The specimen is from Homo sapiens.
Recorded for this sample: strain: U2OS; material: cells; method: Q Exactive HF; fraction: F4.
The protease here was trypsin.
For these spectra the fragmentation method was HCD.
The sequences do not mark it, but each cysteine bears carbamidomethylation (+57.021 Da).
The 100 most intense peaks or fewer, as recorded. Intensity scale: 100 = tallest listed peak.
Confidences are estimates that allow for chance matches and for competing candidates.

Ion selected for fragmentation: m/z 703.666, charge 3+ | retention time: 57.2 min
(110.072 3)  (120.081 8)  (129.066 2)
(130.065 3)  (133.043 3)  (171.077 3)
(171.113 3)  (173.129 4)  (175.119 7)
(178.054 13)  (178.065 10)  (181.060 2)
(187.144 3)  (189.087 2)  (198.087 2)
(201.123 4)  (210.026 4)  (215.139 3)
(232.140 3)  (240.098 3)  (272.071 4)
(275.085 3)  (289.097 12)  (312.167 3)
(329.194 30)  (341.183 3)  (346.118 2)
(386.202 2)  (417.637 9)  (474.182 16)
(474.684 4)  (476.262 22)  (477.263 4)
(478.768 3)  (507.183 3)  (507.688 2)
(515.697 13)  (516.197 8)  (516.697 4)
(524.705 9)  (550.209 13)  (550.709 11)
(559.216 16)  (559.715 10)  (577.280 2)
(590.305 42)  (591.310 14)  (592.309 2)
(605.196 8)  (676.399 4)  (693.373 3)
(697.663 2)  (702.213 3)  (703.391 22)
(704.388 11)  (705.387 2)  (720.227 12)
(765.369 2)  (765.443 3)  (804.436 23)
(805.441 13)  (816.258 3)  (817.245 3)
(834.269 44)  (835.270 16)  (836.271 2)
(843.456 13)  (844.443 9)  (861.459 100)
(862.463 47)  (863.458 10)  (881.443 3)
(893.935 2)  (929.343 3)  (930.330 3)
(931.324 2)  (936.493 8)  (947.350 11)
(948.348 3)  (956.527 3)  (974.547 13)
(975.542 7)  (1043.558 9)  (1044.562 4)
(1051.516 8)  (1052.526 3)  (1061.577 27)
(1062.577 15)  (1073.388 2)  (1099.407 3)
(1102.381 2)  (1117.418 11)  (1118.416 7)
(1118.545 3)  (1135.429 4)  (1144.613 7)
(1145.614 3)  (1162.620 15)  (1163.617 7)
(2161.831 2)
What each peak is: {"120.081": "imm(F)", "133.043": "a1", "171.077": "internal-TS-H2O", "171.113": "internal-LG", "173.129": "internal-SL-CO", "175.119": "y1", "187.144": "internal-LT-CO", "189.087": "internal-TS", "201.123": "internal-SL", "215.139": "internal-LT", "232.140": "y2", "272.071": "b2-NH3", "289.097": "b2", "312.167": "y3-NH3", "329.194": "y3", "346.118": "b3", "386.202": "internal-GTLN", "476.262": "y4", "477.263": "y4+i", "478.768": "y9-H2O(2+)", "590.305": "y5", "591.310": "y5+i", "592.309": "y5+2i", "605.196": "b6", "697.663": "prec-H2O(3+)", "720.227": "b7", "804.436": "y7", "805.441": "y7+i", "816.258": "b8-H2O", "817.245": "b8-NH3", "834.269": "b8", "835.270": "b8+i", "836.271": "b8+2i", "843.456": "y8-H2O", "861.459": "y8", "862.463": "y8+i", "929.343": "b9-H2O", "930.330": "b9-NH3", "947.350": "b9", "948.348": "b9+i", "956.527": "y9-H2O", "974.547": "y9", "1043.558": "y10-H2O", "1044.562": "y10-H2O+i", "1061.577": "y10", "1062.577": "y10+i", "1117.418": "b11-H2O", "1118.416": "b11-H2O+i", "1135.429": "b11", "1144.613": "y11-H2O", "1145.614": "y11-H2O+i", "1162.620": "y11", "1163.617": "y11+i"}
Call: CQGSGDDNLTSLGTLNFPGR
Estimated probability: 99%
Elemental formula: C86H137N27O33S | Cleavages seen: 15 of 19 | Protein: Glucocorticoid receptor (NR3C1, P04150) | Residues: 367-386 | Neutral mass: 2107.976 Da | Order taken from the database: C1-Q2, S4-D6, T14-L15